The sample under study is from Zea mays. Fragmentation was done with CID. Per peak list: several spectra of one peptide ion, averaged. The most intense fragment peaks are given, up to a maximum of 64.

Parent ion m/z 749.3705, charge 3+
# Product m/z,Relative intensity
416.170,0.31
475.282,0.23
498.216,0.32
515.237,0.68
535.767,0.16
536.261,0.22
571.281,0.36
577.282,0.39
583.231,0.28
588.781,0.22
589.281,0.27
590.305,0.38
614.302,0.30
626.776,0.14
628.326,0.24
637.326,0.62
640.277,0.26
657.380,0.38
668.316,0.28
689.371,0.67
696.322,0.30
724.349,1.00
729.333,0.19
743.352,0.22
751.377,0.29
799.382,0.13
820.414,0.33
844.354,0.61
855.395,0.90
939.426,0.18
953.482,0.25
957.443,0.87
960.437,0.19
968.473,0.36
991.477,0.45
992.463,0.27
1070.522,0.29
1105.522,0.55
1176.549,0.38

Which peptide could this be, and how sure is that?
ASEQVVDDLLANGNMVDLAGSK
Match confidence: near certain

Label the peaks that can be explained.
{"957.443": "b9", "515.237": "b5", "689.371": "y7", "844.354": "b8", "1105.522": "y11", "991.477": "y10", "1176.549": "y12", "590.305": "y6", "820.414": "y8", "498.216": "b5-NH3", "416.170": "b4", "614.302": "b6", "1070.522": "b10", "589.281": "y12(2+) iso1", "475.282": "y5", "743.352": "parent-H2O(3+)", "588.781": "y12(2+)", "729.333": "b7", "939.426": "b9-H2O"}

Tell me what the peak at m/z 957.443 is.
At m/z 957.443 the ion is b9, which denotes the first 9 residues (ASEQVVDDL), charge 1+.

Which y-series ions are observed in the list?
y5, y6, y7, y8, y10, y11 and y12.